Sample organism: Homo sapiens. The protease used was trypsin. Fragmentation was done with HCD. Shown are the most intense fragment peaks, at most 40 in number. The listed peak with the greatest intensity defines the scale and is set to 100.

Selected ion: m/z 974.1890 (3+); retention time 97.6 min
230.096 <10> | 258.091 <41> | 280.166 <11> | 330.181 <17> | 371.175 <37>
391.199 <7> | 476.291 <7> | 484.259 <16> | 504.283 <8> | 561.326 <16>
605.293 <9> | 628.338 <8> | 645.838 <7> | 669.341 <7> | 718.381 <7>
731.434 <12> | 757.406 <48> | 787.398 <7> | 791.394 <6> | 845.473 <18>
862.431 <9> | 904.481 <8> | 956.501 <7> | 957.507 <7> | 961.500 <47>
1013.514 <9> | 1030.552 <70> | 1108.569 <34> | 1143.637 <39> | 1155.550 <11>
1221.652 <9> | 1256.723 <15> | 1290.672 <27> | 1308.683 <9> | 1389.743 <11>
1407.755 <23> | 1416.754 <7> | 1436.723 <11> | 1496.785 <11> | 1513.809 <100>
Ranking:
  GLYGIKDDVFLSVPC[Carbamidomethyl]ILGQNGISDLVK: 99%
Formula: C132H214N32O40S; Monoisotopic mass: 2919.5416 Da; Intensity explained: 86%; From protein: L-lactate dehydrogenase A chain (LDHA, P00338); Protein positions: 279-305; Taxon: Homo sapiens; Residues whose order the peaks leave open: G1-G4, K6-D8, G18-Q19, G21-I22, S23-K27
Fragment matches:
230.096 <10> internal-PC[Carbamidomethyl]-28 | 258.091 <41> internal-PC[Carbamidomethyl] | 280.166 <11> none | 330.181 <17> none | 371.175 <37> internal-PC[Carbamidomethyl]I
391.199 <7> b4 | 476.291 <7> a5 | 484.259 <16> internal-PC[Carbamidomethyl]IL | 504.283 <8> b5 | 561.326 <16> y5
605.293 <9> none | 628.338 <8> none | 645.838 <7> b12-18^2 | 669.341 <7> internal-PC[Carbamidomethyl]ILGQ | 718.381 <7> none
731.434 <12> y7 | 757.406 <48> y14^2 | 787.398 <7> none | 791.394 <6> none | 845.473 <18> y8
862.431 <9> b8 | 904.481 <8> none | 956.501 <7> y9-17 | 957.507 <7> y9-17 13C | 961.500 <47> b9
1013.514 <9> none | 1030.552 <70> y10 | 1108.569 <34> b10 | 1143.637 <39> y11 | 1155.550 <11> none
1221.652 <9> b11 | 1256.723 <15> y12 | 1290.672 <27> b12-18 | 1308.683 <9> b12 | 1389.743 <11> b13-18
1407.755 <23> b13 | 1416.754 <7> y13 | 1436.723 <11> none | 1496.785 <11> y14-17 | 1513.809 <100> y14